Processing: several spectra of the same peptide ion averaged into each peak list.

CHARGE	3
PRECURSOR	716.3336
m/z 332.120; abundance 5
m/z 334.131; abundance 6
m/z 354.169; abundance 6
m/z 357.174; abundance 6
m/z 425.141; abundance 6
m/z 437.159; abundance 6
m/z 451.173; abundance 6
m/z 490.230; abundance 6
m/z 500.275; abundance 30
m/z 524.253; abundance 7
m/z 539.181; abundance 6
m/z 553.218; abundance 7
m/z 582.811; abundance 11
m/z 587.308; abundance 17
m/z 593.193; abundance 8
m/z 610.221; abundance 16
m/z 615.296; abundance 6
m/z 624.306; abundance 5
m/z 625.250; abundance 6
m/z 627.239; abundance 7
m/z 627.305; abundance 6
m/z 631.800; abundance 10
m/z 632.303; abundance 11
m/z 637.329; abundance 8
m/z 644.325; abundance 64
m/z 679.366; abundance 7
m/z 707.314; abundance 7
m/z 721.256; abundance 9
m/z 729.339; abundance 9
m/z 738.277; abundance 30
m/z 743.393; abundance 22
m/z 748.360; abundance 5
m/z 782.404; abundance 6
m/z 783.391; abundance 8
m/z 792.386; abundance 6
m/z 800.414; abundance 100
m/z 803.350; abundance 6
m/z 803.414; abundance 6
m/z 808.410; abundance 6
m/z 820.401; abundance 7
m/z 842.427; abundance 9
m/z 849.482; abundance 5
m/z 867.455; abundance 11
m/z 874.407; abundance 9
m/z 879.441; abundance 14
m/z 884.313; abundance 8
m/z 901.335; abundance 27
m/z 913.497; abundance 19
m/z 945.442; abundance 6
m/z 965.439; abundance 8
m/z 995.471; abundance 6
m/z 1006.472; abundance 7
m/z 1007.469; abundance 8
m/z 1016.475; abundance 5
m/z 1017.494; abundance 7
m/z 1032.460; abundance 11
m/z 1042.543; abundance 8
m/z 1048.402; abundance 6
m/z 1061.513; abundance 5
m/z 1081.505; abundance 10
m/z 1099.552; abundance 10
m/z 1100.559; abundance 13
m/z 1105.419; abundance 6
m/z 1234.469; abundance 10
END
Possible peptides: {"NYM[Oxidation]NAQYFGEIGVGSPQQK": "almost certain"}
Modifications: oxidation on M3
Molecular formula: C94H139N25O31S
Bonds covered: 13 of 18
Assignments:
800.414 → y8
644.325 → y6
500.275 → y4
738.277 → b6
901.335 → b7
743.393 → y7
913.497 → y9
587.308 → y5
610.221 → b5
1100.559 → y11 isotope
1099.552 → y11
1234.469 → b10
721.256 → b6-17
783.391 → y8-17
1042.543 → y10
884.313 → b7-17
593.193 → b5-17
354.169 → PQQ internal
425.141 → b3
357.174 → GEIG internal
334.131 → FGE internal
1048.402 → b8
627.305 → y6-17
539.181 → b4
1105.419 → b9
782.404 → y8-18
615.296 → y12-17^2+

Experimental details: organism=Zea mays. Fragment ions were generated by CID.